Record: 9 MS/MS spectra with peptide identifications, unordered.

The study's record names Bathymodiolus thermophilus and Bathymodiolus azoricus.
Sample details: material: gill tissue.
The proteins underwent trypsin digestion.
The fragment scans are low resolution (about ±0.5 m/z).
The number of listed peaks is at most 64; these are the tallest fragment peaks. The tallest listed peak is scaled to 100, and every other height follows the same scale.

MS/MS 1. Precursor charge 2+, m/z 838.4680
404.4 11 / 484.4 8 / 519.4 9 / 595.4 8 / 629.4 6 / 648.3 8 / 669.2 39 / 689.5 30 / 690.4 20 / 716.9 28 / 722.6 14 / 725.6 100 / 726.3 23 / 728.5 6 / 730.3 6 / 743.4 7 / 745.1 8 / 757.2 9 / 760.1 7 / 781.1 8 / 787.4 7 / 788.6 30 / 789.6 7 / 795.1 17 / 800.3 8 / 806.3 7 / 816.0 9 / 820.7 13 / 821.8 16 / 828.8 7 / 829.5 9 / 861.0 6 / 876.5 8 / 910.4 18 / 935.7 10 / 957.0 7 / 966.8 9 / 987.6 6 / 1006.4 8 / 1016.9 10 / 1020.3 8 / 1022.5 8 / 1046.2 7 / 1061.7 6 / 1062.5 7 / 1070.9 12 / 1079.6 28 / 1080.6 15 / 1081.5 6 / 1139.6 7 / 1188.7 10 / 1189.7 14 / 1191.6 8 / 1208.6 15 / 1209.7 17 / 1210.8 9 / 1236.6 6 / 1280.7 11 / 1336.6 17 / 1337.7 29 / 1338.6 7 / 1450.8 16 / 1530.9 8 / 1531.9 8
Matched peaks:
mz,ion
404.4,y3 +KEK
519.4,y4 +D
689.5,y6 +GI
788.6,y7 +V
935.7,y8 +F
1022.5,y9 +S
1079.6,y10 +G
1208.6,y11 +E
1336.6,y13 +GA
669.2,y13(2+)
725.6,y14(2+) +I
987.6,b10
1061.7,y10-18
1062.5,y10-17
1191.6,y11-17
1139.6,b12-18
829.5,prec-18(2+)
789.6,y7 isotope
1080.6,y10 isotope
Match: LIIGAEGSFVGIDKEK
Chance of being right: 99%
Not ruled out: nothing close
Chemical formula: C76H126N18O24
Mass error: +1.3 ppm
Matched intensity: 43%
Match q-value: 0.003
Order not shown by the fragments: G4-A5, G11-I12, K14-K16

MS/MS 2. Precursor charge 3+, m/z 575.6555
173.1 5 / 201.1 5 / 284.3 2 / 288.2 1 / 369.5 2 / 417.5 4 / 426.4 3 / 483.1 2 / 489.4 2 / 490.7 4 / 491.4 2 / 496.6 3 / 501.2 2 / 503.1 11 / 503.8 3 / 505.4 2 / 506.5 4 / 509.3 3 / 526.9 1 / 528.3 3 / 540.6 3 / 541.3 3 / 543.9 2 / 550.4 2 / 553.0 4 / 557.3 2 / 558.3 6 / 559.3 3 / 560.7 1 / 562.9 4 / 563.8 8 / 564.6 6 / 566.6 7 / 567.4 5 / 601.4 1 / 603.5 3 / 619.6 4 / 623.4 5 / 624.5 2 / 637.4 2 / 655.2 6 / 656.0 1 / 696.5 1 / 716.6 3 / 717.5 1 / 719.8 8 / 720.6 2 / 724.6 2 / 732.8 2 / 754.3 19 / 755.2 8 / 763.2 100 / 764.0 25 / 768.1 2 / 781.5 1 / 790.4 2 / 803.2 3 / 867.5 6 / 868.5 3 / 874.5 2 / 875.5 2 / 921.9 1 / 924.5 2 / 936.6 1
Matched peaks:
mz,ion
603.5,y5
716.6,y6 +I
874.5,y8 +AS
506.5,y9(2+) +H
562.9,y10(2+) +L
655.2,y12(2+) +AL
719.8,y13(2+) +E
763.2,y14(2+) +S
201.1,b2 +SL
426.4,b8(2+)
505.4,b10(2+) +AS
754.3,y14-18(2+)
503.1,y14-18(3+)
717.5,y6 isotope
875.5,y8 isotope
Match: SLSEALLHASINTQIK
Chance of being right: 99%
Not ruled out: nothing close
Chemical formula: C75H129N21O25
Mass error: -1.3 ppm
Matched intensity: 51%
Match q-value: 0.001
Order not shown by the fragments: S1-L2, A5-L6, A9-S10, N12-K16

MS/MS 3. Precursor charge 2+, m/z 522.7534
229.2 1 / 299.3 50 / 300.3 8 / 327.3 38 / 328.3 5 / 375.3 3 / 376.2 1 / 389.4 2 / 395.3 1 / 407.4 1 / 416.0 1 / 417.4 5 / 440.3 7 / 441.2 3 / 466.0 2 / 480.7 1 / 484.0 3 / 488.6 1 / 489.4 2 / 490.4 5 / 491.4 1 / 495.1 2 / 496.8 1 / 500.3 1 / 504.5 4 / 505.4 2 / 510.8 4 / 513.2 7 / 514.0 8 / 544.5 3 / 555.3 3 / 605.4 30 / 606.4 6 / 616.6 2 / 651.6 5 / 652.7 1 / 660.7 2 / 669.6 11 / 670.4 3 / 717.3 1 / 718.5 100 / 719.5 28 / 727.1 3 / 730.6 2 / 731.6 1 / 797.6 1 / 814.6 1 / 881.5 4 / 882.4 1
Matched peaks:
mz,ion
375.3,y3 +SIR
490.4,y4 +D
605.4,y5 +D
718.5,y6 +I
881.5,y7 +Y
327.3,b2 +YY
440.3,b3 +I
555.3,b4 +D
670.4,b5 +D
299.3,a2
514.0,prec-18(2+)
376.2,y3 isotope
491.4,y4 isotope
606.4,y5 isotope
719.5,y6 isotope
882.4,y7 isotope
Match: YYIDDSIR
Chance of being right: 98%
Not ruled out: nothing close
Chemical formula: C47H69N11O16
Mass error: -0.1 ppm
Matched intensity: 76%
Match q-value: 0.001
Order not shown by the fragments: S6-R8

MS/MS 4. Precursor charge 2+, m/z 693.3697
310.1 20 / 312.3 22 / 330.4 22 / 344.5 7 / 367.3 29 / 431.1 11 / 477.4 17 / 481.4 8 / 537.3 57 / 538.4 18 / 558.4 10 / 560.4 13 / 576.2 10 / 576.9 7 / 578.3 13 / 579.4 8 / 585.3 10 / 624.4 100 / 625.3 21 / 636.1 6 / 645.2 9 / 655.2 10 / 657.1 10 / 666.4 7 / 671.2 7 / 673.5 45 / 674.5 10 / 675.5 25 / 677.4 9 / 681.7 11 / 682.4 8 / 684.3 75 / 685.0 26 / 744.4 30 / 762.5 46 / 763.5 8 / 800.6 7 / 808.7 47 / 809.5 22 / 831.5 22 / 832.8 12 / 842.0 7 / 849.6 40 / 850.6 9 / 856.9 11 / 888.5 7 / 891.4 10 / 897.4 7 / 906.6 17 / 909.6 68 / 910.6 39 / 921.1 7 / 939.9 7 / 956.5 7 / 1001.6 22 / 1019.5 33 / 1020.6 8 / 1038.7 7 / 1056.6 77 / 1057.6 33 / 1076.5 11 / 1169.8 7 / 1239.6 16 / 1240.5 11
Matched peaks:
mz,ion
310.1,y2 +YK
367.3,y3 +G
537.3,y5 +GL
624.4,y6 +S
808.7,y8 +LA
909.6,y9 +T
1056.6,y10 +F
1169.8,y11 +I
585.3,y11(2+)
636.1,y12(2+) +T
330.4,b3 +DTI
477.4,b4 +F
578.3,b5 +T
762.5,b7 +LA
849.6,b8 +S
906.6,b9 +G
1019.5,b10 +L
1076.5,b11 +G
1239.6,b12 +Y
677.4,y7-18
1038.7,y10-18
312.3,b3-18
560.4,b5-18
673.5,b6-18
744.4,b7-18
831.5,b8-18
888.5,b9-18
1001.6,b10-18
684.3,prec-18(2+)
538.4,y5 isotope
625.3,y6 isotope
674.5,b6-18 isotope
763.5,b7 isotope
850.6,b8 isotope
910.6,y9 isotope
1020.6,b10 isotope
1057.6,y10 isotope
1240.5,b12 isotope
Match: DTIFTLASGLGYK
Chance of being right: 99%
Not ruled out: nothing close
Chemical formula: C64H100N14O20
Mass error: +0.7 ppm
Matched intensity: 79%
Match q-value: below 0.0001
Order not shown by the fragments: L6-A7

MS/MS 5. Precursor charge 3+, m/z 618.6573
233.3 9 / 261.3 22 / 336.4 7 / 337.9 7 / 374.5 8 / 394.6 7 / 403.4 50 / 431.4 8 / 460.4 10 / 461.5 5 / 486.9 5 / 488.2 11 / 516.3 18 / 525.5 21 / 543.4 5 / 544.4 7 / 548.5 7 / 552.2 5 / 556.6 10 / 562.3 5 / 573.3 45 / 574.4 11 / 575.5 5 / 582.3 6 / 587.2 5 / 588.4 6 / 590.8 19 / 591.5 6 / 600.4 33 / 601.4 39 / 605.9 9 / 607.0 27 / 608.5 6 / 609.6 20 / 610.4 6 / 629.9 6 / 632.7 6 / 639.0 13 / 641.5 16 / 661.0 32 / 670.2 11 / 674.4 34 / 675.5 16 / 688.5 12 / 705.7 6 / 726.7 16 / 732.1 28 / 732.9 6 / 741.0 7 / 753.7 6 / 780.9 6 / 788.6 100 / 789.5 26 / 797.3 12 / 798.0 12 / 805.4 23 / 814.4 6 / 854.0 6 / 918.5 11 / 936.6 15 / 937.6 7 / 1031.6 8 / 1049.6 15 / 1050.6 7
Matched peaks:
mz,ion
516.3,y4
573.3,y5 +G
674.4,y6 +T
337.9,y6(2+)
805.4,y7 +M
918.5,y8 +L
741.0,y13(2+)
854.0,y15(2+) +LL
261.3,b2 +FL
936.6,b8
1049.6,b9 +L
525.5,b9(2+)
641.5,b11(2+) +MT
670.2,b12(2+) +G
726.7,b13(2+) +I
639.0,y11-18(2+)
688.5,y12-18(2+)
732.1,y13-18(2+)
788.6,y14-18(2+)
1031.6,b9-18
661.0,b12-18(2+)
233.3,a2
403.4,y7(2+) or y3
590.8,b10(2+) or y10(2+)
574.4,y5 isotope
937.6,b8 isotope
1050.6,b9 isotope
Match: FLLSVDNFLMTGINNR
Chance of being right: 99%
Not ruled out: nothing close
Chemical formula: C83H132N22O24S
Mass error: -0.3 ppm
Matched intensity: 60%
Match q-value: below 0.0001
Order not shown by the fragments: S4-F8, N14-R16

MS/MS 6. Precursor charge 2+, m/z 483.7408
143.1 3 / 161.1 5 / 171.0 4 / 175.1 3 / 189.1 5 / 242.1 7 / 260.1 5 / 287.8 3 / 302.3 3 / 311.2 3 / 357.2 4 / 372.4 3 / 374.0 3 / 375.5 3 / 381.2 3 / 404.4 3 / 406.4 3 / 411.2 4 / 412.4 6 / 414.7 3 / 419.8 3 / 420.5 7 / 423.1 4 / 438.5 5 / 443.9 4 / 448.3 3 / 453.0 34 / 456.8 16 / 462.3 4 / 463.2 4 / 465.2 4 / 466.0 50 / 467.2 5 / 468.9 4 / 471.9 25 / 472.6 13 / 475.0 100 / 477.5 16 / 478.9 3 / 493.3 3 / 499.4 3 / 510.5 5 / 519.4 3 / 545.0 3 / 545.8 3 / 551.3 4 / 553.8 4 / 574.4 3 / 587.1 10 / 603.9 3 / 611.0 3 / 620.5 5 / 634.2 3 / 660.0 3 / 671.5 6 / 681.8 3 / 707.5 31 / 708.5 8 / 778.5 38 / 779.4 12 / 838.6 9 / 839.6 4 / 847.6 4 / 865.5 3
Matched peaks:
mz,ion
404.4,y4
519.4,y5 +D
707.5,y7 +ST
778.5,y8 +A
865.5,y9 +S
189.1,b2 +TS
448.3,b5 +AST
847.6,y9-18
161.1,a2
475.0,prec-18(2+)
708.5,y7 isotope
779.4,y8 isotope
Match: TSASTDGSIK
Chance of being right: 99%
Not ruled out: nothing close
Chemical formula: C38H67N11O18
Mass error: +0.5 ppm
Matched intensity: 39%
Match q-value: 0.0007
Order not shown by the fragments: S4-T5, G7-K10

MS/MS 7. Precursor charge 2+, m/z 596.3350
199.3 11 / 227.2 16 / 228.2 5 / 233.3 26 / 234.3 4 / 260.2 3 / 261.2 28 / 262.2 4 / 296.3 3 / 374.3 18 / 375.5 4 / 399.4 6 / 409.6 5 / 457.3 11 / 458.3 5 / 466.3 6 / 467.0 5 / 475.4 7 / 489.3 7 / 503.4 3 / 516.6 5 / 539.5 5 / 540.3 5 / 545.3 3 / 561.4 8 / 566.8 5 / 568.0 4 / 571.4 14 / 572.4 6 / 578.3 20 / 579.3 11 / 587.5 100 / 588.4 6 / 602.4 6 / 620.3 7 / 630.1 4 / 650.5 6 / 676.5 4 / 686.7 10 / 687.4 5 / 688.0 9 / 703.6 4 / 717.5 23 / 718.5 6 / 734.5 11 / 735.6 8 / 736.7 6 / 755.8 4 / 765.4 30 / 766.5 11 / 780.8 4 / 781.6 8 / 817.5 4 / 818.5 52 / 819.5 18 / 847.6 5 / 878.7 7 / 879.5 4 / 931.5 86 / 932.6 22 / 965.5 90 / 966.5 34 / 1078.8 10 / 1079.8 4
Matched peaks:
mz,ion
260.2,y2 +LK
489.3,y4 +DN
602.4,y5 +I
717.5,y6 +D
818.5,y7 +T
931.5,y8 +I
466.3,y8(2+)
1078.8,y9 +F
261.2,b2 +IF
475.4,b4 +IT
703.6,b6 +DI
457.3,b4-18
233.3,a2
374.3,y3 or b3
587.5,prec-18(2+)
458.3,b4-18 isotope
718.5,y6 isotope
819.5,y7 isotope
1079.8,y9 isotope
Match: IFITDIDNLK
Chance of being right: 99%
Not ruled out: nothing close
Chemical formula: C55H90N12O17
Mass error: +0.6 ppm
Matched intensity: 48%
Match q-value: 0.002
Order not shown by the fragments: D7-N8, L9-K10

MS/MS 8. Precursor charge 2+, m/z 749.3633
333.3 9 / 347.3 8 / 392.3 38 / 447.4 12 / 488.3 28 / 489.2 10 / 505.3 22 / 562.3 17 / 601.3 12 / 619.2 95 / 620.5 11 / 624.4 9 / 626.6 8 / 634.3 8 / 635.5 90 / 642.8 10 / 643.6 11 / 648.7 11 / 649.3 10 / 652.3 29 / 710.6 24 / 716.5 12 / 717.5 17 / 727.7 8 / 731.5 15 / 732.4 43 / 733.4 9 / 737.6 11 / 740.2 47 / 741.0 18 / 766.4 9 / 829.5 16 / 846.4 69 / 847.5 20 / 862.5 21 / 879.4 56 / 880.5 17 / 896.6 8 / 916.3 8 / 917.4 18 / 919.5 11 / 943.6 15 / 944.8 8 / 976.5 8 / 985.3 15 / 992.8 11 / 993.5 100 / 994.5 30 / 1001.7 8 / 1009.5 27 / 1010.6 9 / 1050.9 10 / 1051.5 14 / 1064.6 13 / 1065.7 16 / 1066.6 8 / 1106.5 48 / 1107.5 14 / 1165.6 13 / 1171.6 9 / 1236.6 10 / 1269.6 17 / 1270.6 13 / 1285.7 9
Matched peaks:
mz,ion
447.4,y4
562.3,y5 +D
619.2,y6 +G
732.4,y7 +L
846.4,y8 +N
993.5,y9 +F
1106.5,y10 +L
1269.6,y11 +Y
635.5,y11(2+)
392.3,b3 +DIY
505.3,b4 +L
652.3,b5 +F
766.4,b6 +N
879.4,b7 +L
1051.5,b9 +GD
1236.6,b11 +GQ
601.3,y6-18
976.5,y9-17
634.3,b5-18
862.5,b7-17
919.5,b8-17
624.4,a5
740.2,prec-18(2+)
733.4,y7 isotope
847.5,y8 isotope
880.5,b7 isotope
994.5,y9 isotope
1107.5,y10 isotope
1270.6,y11 isotope
Match: DIYLFNLGDGQDK
Chance of being right: 99%
Not ruled out: nothing close
Chemical formula: C67H100N16O23
Mass error: -1.8 ppm
Matched intensity: 67%
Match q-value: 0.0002
Order not shown by the fragments: D1-I2, G10-Q11, D12-K13

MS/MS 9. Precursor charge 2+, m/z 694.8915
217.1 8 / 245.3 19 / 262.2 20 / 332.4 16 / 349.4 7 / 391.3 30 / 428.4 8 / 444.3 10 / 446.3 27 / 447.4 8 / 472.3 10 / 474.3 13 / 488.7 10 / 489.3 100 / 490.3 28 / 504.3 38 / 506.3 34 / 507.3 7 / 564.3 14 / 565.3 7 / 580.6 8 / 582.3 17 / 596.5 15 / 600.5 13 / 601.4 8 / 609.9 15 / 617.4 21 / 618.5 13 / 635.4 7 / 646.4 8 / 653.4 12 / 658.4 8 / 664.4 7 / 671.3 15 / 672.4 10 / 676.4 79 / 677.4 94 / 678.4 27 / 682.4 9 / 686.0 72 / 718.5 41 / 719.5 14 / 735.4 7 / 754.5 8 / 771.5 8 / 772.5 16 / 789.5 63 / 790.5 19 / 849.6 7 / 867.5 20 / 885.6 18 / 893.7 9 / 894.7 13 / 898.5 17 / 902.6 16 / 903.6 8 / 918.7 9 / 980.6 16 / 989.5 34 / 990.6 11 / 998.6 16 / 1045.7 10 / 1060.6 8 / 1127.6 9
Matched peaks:
mz,ion
262.2,y2 +SR
391.3,y3 +E
504.3,y4 +L
617.4,y5 +L
718.5,y6 +T
789.5,y7 +A
902.6,y8 +L
989.5,y9 +S
1060.6,y10 +A
609.9,y12(2+) +AS
600.5,b7
671.3,b8 +A
772.5,b9 +T
885.6,b10 +L
998.6,b11 +L
1127.6,b12 +E
771.5,y7-18
582.3,b7-18
653.4,b8-18
867.5,b10-18
980.6,b11-18
686.0,prec-18(2+)
719.5,y6 isotope
790.5,y7 isotope
903.6,y8 isotope
990.6,y9 isotope
Match: GIASASLATLLESR
Chance of being right: 99%
Not ruled out: nothing close
Chemical formula: C59H105N17O21
Mass error: +1.0 ppm
Matched intensity: 45%
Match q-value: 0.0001
Order not shown by the fragments: G1-I2, A3-S4, S13-R14